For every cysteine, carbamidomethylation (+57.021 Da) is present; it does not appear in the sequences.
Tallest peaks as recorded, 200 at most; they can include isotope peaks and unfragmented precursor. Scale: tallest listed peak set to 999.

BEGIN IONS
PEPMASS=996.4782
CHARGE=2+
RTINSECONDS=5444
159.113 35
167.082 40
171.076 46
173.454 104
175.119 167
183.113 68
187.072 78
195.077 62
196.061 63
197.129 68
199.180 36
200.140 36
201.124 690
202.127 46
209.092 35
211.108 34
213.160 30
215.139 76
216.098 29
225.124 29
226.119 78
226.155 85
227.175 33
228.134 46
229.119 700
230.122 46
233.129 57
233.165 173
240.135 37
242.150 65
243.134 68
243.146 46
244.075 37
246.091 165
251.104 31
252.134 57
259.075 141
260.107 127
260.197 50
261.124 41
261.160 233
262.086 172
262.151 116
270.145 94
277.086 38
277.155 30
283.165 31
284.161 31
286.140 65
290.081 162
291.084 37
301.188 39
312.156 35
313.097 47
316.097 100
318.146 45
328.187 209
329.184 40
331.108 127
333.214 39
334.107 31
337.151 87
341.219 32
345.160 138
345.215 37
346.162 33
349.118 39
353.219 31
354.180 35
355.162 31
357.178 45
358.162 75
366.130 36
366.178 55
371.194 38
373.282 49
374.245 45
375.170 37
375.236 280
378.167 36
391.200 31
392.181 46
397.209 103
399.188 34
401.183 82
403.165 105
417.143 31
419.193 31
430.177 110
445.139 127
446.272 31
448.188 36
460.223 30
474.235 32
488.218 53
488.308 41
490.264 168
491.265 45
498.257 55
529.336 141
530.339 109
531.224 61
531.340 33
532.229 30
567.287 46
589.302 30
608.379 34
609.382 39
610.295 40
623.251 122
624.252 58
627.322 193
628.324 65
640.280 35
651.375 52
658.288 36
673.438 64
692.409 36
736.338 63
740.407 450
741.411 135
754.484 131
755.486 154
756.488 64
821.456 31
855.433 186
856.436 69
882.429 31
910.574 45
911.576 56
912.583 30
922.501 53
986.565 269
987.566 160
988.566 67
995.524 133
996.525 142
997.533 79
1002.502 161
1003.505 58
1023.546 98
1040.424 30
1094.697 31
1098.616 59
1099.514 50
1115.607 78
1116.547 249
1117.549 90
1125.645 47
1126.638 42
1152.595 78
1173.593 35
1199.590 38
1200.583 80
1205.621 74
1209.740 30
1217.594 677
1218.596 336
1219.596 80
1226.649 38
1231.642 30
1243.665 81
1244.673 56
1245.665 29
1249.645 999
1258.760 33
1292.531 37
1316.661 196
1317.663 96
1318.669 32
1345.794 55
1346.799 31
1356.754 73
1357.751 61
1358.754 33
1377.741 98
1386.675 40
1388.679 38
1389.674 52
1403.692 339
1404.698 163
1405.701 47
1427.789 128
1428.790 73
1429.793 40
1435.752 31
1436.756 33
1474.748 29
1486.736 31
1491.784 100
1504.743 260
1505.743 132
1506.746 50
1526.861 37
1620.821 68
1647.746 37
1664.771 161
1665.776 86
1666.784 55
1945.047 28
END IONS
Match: DIVCTSVTNFDIHDISR
Confidence: secure, 99%
Mods: only the fixed ones
Calculated mass: 1990.9418 Da
Precursor error: +0.0 ppm
Matched intensity: 44%
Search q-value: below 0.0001
Protein: tRNA (guanine-N(1)-)-methyltransferase C-terminal domain-containing protein (HMPREF0397_2116, D5RFY1)
Protein's organism: Fusobacterium nucleatum
Assigned peaks: y1 175.119 | y2 262.151 | y3 375.236 | y4 490.264 | y5 627.322 | y6 740.407 | y7 855.433 | y8 1002.502 | y9 1116.547 | y10 1217.594 | y11 1316.661 | y12 1403.692 | y13 1504.743 | y14 1664.771 | y15 2+ 882.429 | b2 229.119 | b3 328.187 | b4 488.218 | y5-NH3 610.295 | y9-NH3 1099.514 | y10-H2O 1199.590 | y12-NH3 1386.675 | y13-H2O 1486.736 | y14-NH3 1647.746 | b2-H2O 211.108 | b6-H2O 658.288 | a2 201.124 | a4 460.223 | internal IV 213.160 | internal TN 216.098 | internal CT-H2O 244.075 | internal VC 260.107 | internal CT 262.086 | internal CTS-H2O 331.108 | internal CTS 349.118 | internal DIH 366.178 | internal VCTS 448.188 | a2 M+1 202.127 | b2 M+1 230.122 | y4 M+1 491.265 | y5 M+1 628.324 | y6 M+1 741.411 | y7 M+1 856.436 | y8 M+1 1003.505 | y9 M+1 1117.549 | y10 M+1 1218.596 | y10 M+2 1219.596 | y11 M+1 1317.663 | y11 M+2 1318.669 | y12 M+1 1404.698 | y12 M+2 1405.701 | y13 M+1 1505.743 | y13 M+2 1506.746 | y14 M+1 1665.776 | y14 M+2 1666.784

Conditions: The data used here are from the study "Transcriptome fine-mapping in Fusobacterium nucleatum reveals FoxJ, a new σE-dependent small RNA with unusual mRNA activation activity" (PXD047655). In terms of species, the sample is from Fusobacterium nucleatum subsp. nucleatum ATCC 23726. Experimental condition: strain: ATCC 23726; material: cells; genome: NZ_CP028109.1. Protease for the digest: trypsin. The mass spectrometer used was Orbitrap Fusion, with HCD as the fragmentation method.